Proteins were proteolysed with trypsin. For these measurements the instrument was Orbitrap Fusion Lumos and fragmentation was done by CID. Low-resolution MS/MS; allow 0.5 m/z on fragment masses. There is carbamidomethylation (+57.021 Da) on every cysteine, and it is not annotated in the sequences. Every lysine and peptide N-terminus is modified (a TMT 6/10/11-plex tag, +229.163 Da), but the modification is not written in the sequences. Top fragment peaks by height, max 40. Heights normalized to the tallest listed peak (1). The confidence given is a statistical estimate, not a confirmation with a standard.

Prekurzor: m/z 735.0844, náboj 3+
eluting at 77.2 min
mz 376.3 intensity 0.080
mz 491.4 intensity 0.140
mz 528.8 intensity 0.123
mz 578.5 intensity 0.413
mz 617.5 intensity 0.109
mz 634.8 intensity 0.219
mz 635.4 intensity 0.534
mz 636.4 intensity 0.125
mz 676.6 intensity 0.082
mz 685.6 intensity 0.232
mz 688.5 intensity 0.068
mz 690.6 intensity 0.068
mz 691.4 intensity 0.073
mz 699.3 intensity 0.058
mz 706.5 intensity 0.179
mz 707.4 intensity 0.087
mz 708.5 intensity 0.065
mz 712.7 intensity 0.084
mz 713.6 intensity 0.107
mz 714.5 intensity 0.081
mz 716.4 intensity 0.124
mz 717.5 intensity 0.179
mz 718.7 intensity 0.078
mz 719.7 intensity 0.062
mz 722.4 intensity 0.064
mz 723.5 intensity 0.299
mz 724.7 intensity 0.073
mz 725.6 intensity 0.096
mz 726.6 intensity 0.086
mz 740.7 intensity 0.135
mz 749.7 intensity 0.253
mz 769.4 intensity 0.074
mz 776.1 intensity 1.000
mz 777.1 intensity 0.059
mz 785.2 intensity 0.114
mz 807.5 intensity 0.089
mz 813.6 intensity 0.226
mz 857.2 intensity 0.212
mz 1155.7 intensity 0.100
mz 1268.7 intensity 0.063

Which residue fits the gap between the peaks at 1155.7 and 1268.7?
The two peaks differ by 113.0; this matches leucine or isoleucine (L/I), residue mass 113.1.

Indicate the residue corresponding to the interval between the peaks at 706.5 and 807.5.
Subtraction gives 101.0, which matches the residue mass of threonine (T) (101.0).

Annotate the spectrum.
376.3: y1; 491.4: y2; 635.4: y4; 706.5: y5; 807.5: y6; 769.4: b6; 528.8: b9^2; 1155.7: b10; 1268.7: b11; 634.8: b11^2; 699.3: b12^2; 749.7: b13^2; 785.2: b14^2; 813.6: b15^2; 857.2: b16^2; 617.5: y4-H2O; 688.5: y5-H2O; 740.7: b13-H2O^2; 776.1: b14-H2O^2; 578.5: y3 or b10^2; 636.4: y4+i; 707.4: y5+i

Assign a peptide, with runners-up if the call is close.
VNGLGVSEAVIQTAGSDK
Confidence: high

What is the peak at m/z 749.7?
For m/z 749.7, the assignment is b13^2: the first 13 residues (VNGLGVSEAVIQT), charge 2+.

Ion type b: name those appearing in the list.
b6, b9, b10, b11, b12, b13, b14, b15 and b16.